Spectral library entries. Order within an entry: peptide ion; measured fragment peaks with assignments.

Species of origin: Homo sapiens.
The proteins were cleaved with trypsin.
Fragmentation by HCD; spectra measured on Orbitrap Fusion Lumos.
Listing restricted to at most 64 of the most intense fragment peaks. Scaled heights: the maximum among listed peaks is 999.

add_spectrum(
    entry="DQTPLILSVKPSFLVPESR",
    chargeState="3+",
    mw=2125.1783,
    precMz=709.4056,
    msms={159.092: 40, 171.113: (44, "int TP-CO"), 175.119: (77, "y1"), 181.098: (41, "int TP-H2O"), 183.149: (107, "int PL-CO"), 199.108: (39, "int TP"), 201.123: (39, "int LS"), 209.055: 50, 211.144: (179, "int PL"), 215.139: 37, 216.098: (43, "a2"), 226.082: (66, "b2-H2O"), 227.066: (164, "b2-NH3"), 227.176: (56, "int LI"), 228.171: (49, "int VK"), 244.093: (627, "b2"), 244.628: (47, "y4++"), 262.152: (120, "y2"), 266.076: 40, 282.181: 44, 290.187: 50, 294.182: 44, 299.135: 52, 310.103: 50, 318.182: 103, 324.228: (178, "int PLI"), 328.115: (59, "b3-NH3"), 345.141: (187, "b3"), 425.277: (52, "int TPLI"), 437.312: (80, "int PLIL"), 488.246: (389, "y4"), 492.319: 42, 516.280: (92, "y9++"), 524.348: (42, "int PLILS"), 580.327: (94, "y10++"), 587.314: (117, "y5"), 595.025: 52, 605.401: 79, 622.368: 65, 628.359: 36, 644.371: 48, 669.805: 74, 670.305: 85, 673.378: (117, "y12++"), 692.336: 53, 700.392: (84, "y6"), 704.067: 38, 729.919: (251, "y13++"), 751.514: 40, 786.458: (203, "y14++"), 843.002: (102, "y15++"), 845.437: 37, 847.465: (61, "y7"), 891.529: (917, "y16++"), 933.543: (47, "y17-NH3++"), 934.492: (79, "y8"), 942.051: (386, "y17++"), 1031.548: (999, "y9"), 1057.593: 39, 1159.642: (262, "y10"), 1258.713: (111, "y11"), 1294.808: 50, 1345.738: (180, "y12"), 1458.820: (100, "y13")}
)
Match confidence: 90%

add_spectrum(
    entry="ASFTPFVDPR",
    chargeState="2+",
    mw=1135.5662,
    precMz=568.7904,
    msms={110.071: 14, 120.081: (260, "Imm-F"), 129.102: 31, 131.082: (26, "a2"), 136.076: 37, 147.113: 22, 159.077: (44, "b2"), 159.092: 13, 173.092: 21, 175.119: (65, "y1"), 178.218: 17, 185.092: 17, 187.144: 13, 199.181: 23, 201.123: 13, 207.113: (19, "int SF-CO"), 215.139: 16, 217.082: 25, 217.135: (39, "int PF-CO"), 221.129: (66, "int FT-CO"), 231.113: (25, "int FT-H2O"), 235.108: (18, "int SF"), 245.077: 26, 245.129: (46, "int PF"), 249.124: (77, "int FT"), 254.161: (14, "y2-H2O"), 255.145: (27, "y2-NH3"), 272.172: (999, "y2"), 288.135: (155, "b3-H2O"), 306.146: (34, "b3"), 318.145: (22, "int SFT-H2O"), 333.188: 14, 336.156: (26, "int SFT"), 344.198: (14, "int PFV"), 361.188: 16, 362.173: (34, "int FVD"), 365.698: (57, "y6++"), 379.198: (15, "a4"), 389.183: (32, "b4-H2O"), 407.194: (60, "b4"), 432.258: 16, 459.225: (147, "int PFVD"), 486.264: (18, "y4"), 559.776: 14, 560.273: (41, "prec-NH3++"), 633.336: (42, "y5"), 655.349: 16, 689.332: 26, 713.370: 13, 726.391: 20, 730.389: (503, "y6"), 732.387: 20, 737.372: 19, 793.445: 21, 798.425: 29, 831.437: (90, "y7"), 839.470: 14, 847.401: (28, "b8-H2O"), 850.455: 15, 892.506: 19, 908.467: 18, 909.452: 27, 968.515: 14, 978.503: (40, "y8")}
)
Match confidence: 99%

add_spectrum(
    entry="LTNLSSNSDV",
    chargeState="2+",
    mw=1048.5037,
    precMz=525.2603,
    msms={101.071: 161, 102.055: 133, 110.071: 156, 118.086: (444, "y1"), 120.081: 250, 129.066: 279, 129.102: 299, 130.086: 90, 134.993: 92, 136.076: 226, 147.059: 167, 147.077: 91, 147.113: 174, 173.129: 548, 175.119: 303, 178.219: 85, 183.113: 97, 185.165: 108, 186.124: 162, 187.108: 130, 187.144: (183, "a2"), 197.129: (121, "b2-H2O"), 199.181: 164, 200.139: 189, 201.123: 180, 202.082: 180, 203.066: 173, 212.103: 136, 215.139: (165, "b2"), 228.134: 146, 233.114: (292, "y2"), 240.098: 483, 258.109: 118, 306.160: 324, 311.172: (268, "b3-H2O"), 329.183: (462, "b3"), 351.131: 185, 368.158: 428, 372.667: 134, 386.665: 87, 387.183: 157, 405.179: 109, 414.272: (185, "a4"), 426.214: 107, 435.203: 300, 442.267: (217, "b4"), 491.175: 89, 517.263: 176, 529.301: (85, "b5"), 530.306: 135, 546.237: 119, 559.359: 100, 564.247: 776, 663.315: 555, 677.372: 274, 680.365: 89, 731.382: 152, 773.367: 95, 774.353: 208, 791.374: 514, 809.399: 142, 817.401: (91, "b8"), 851.421: 999, 915.414: (86, "b9-NH3")}
)
Match confidence: 99%

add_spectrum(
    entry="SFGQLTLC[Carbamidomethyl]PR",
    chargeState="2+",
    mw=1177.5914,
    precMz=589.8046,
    msms={110.071: 222, 120.081: (514, "Imm-F"), 129.102: 438, 130.086: 146, 136.076: 999, 143.118: 119, 147.113: 357, 159.092: 196, 169.133: 230, 173.092: 118, 175.119: (317, "y1"), 178.221: 132, 183.112: 127, 183.149: 112, 185.165: 136, 197.129: 258, 199.180: 521, 200.139: 267, 201.123: 136, 204.134: 116, 207.113: (438, "a2"), 216.098: 290, 227.175: 115, 228.135: 162, 235.108: (183, "b2"), 272.172: (148, "y2"), 279.146: 158, 296.198: 168, 341.220: 118, 463.716: 164, 493.788: 130, 519.292: 169, 532.288: 236, 542.314: 630, 545.285: (117, "y4"), 562.275: 129, 587.291: 142, 592.345: 311, 631.357: 597, 634.319: (248, "b6"), 646.338: (431, "y5"), 694.343: 144, 712.351: 120, 716.446: 115, 725.346: 112, 744.442: 678, 758.438: 140, 759.422: (559, "y6"), 763.362: 346, 825.435: 241, 835.464: 137, 836.470: 155, 838.412: 206, 843.510: 242, 862.401: 195, 883.468: 140, 926.420: 721, 927.437: 295, 944.499: (400, "y8"), 951.487: 188, 953.499: 239, 986.565: 231, 1025.486: 232, 1076.533: 129}
)
Match confidence: 99%